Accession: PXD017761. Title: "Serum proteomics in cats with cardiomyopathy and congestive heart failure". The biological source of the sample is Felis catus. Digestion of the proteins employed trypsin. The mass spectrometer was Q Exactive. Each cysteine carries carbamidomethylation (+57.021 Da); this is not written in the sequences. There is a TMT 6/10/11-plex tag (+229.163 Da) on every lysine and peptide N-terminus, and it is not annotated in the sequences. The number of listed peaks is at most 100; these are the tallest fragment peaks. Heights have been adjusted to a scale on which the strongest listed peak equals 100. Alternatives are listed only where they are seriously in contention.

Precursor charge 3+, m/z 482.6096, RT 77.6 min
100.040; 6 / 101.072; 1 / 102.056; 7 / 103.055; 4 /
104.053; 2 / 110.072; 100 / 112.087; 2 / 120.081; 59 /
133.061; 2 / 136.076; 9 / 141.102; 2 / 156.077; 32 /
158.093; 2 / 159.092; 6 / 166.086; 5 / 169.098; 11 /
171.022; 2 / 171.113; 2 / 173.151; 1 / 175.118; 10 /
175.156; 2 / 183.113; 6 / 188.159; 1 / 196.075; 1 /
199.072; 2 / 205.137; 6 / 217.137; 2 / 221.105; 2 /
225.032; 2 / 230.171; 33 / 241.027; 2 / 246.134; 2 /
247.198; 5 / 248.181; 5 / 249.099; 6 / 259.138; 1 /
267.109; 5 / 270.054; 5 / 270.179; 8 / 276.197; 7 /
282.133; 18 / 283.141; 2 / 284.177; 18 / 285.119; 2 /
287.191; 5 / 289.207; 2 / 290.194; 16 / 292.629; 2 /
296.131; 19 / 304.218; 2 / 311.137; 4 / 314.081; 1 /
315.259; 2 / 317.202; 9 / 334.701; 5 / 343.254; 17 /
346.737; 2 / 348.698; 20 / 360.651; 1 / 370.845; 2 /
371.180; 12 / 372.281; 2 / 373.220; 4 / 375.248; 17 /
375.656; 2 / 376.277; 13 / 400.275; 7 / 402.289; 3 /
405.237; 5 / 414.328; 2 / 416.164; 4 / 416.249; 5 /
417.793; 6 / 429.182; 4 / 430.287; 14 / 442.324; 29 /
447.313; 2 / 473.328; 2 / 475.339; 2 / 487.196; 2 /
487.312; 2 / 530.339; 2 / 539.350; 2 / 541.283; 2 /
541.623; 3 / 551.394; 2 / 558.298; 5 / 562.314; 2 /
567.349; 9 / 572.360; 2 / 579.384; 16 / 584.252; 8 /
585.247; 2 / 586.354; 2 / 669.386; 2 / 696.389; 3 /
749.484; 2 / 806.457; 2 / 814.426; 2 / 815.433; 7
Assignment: LVHLGLPAMEH - 0.99
Molecular formula: C63[13C]4H109N16[15N]O16S | Backbone bonds with an ion: 10 of 10 | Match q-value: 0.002 | Organism: Felis catus | Order taken from the database: none
Labelled peaks:
m/z 156.077: y1
m/z 285.119: y2
m/z 416.164: y3
m/z 487.196: y4
m/z 584.252: y5
m/z 292.629: y5++
m/z 343.254: b1
m/z 442.324: b2
m/z 579.384: b3
m/z 290.194: b3++
m/z 346.737: b4++
m/z 749.484: b5
m/z 375.248: b5++
m/z 267.109: y2-H2O
m/z 572.360: b9-H2O++
m/z 315.259: a1
m/z 414.328: a2
m/z 551.394: a3
m/z 429.182: int PAME
m/z 102.056: immonium E
m/z 104.053: immonium M
m/z 110.072: immonium H
m/z 230.171: whole tag